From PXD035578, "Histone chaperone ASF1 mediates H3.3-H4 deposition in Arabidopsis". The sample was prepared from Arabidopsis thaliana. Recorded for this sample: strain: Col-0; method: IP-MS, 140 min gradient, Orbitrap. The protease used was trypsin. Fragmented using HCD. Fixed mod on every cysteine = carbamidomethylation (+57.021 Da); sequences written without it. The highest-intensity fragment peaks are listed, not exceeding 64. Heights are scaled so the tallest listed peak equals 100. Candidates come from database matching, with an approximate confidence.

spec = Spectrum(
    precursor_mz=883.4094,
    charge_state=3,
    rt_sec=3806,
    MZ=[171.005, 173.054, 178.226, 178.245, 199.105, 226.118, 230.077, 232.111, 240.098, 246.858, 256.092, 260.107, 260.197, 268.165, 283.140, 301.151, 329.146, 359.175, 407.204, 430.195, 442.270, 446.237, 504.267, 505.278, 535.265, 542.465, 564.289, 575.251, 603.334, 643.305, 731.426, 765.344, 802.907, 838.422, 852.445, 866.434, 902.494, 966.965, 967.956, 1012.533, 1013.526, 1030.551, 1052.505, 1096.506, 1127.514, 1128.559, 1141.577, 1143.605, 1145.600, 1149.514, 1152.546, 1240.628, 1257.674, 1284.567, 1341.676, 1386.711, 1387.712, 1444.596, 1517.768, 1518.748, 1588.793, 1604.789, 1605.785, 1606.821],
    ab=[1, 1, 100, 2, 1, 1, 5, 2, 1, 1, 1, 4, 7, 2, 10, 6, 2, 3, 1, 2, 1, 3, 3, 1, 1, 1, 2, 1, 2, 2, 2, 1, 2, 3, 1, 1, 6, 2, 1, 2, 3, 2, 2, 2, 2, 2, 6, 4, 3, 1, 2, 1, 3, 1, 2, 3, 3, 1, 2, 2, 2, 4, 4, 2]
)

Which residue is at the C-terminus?
Lysine (K).

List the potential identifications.
GDGVEGSNGGDVSMENLQGNKVEDLK (0.99)

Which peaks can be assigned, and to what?
y2: 260.197
y4: 504.267
y5: 603.334
y6: 731.426
y8: 902.494
y9: 1030.551
y11: 1257.674
y12: 1386.711
y13: 1517.768
y14: 1604.789
y14²⁺: 802.907
y15²⁺: 852.445
y18²⁺: 966.965
b2: 173.054
b3: 230.077
b4: 329.146
y9-H2O: 1012.533
y9-NH3: 1013.526
a4: 301.151
y12 iso1: 1387.712
y14 iso1: 1605.785

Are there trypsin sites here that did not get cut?
The missed-cleavage count is 1, with no cut after K21.

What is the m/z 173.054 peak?
For m/z 173.054, the assignment is b2: the first 2 residues (GD), charge 1+.

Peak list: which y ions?
y2, y4, y5, y6, y8, y9, y11, y12, y13, y14, y15 and y18.

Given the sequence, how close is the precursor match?
The theoretical m/z is 883.4083, which gives an error of +1.2 ppm.